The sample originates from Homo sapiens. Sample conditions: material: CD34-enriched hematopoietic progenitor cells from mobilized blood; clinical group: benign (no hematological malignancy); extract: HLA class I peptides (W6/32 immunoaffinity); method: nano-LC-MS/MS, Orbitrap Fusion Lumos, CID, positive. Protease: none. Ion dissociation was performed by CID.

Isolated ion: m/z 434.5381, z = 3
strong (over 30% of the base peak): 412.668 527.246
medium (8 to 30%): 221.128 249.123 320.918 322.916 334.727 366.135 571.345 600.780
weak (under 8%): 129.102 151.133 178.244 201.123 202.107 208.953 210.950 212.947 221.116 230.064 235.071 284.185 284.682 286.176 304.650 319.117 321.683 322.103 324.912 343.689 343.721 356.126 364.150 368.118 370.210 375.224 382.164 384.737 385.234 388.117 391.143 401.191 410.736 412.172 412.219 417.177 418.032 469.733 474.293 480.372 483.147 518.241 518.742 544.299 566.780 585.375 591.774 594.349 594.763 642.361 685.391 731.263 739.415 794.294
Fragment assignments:
y(3) 375.22
y(4) 474.29
y(5) 571.35
y(5)²⁺ 286.18
y(6)²⁺ 343.69
y(7)²⁺ 412.22
y(8)²⁺ 469.73
y(9)²⁺ 527.25
y(10)²⁺ 600.78
b(2) 249.12
b(3) 364.15
b(6) 731.26
b(6)²⁺ 366.14
y(9)-H2O²⁺ 518.24
y(10)-H2O²⁺ 591.77
a(2) 221.13
internal DDH 368.12
internal DDHD 483.15
y(9)-H2O²⁺ 13C 518.74
ID: TFDDHDPVDKI
Match probability: 99%
Modified residues: none; Molecular formula: C57H84N14O21; Backbone bonds with an ion: 8 of 10; From protein: Heterogeneous nuclear ribonucleoproteins A2/B1 (HNRNPA2B1, P22626); Protein positions: 159-169; Protein's organism: Homo sapiens; Measured neutral mass: 1300.592 Da; Residues whose order the peaks leave open: D9-I11